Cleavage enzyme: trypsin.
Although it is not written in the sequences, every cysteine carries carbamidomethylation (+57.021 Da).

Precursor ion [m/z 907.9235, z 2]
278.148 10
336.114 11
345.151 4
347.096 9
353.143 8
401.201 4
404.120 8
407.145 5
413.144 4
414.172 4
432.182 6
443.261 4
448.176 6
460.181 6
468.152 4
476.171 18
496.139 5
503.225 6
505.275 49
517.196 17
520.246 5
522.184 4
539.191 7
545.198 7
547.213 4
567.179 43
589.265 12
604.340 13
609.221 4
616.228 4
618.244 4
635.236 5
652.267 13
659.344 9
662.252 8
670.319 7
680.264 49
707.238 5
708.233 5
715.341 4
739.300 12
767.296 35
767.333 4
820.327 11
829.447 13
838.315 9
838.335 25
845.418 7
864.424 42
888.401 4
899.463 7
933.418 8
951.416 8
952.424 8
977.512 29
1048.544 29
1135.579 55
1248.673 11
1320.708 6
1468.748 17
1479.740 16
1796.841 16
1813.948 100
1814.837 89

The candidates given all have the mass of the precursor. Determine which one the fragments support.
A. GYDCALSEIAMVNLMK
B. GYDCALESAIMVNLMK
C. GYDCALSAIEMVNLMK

C (GYDCALSAIEMVNLMK).

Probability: 0.99
Peak assignments:
278.15	y_2
505.28	y_4
604.34	y_5
864.42	y_7
977.51	y_8
1048.54	y_9
1135.58	y_10
1248.67	y_11
1479.74	y_13
336.11	b_3
496.14	b_4
567.18	b_5
680.26	b_6
767.30	b_7
838.34	b_8
951.42	b_9
662.25	b_6-H2O
820.33	b_8-H2O
933.42	b_9-H2O
468.15	a_4
539.19	a_5
652.27	a_6
739.30	a_7
1814.84	precursor
401.20	SAIE internal
460.18	DCAL internal
952.42	b_9 isotope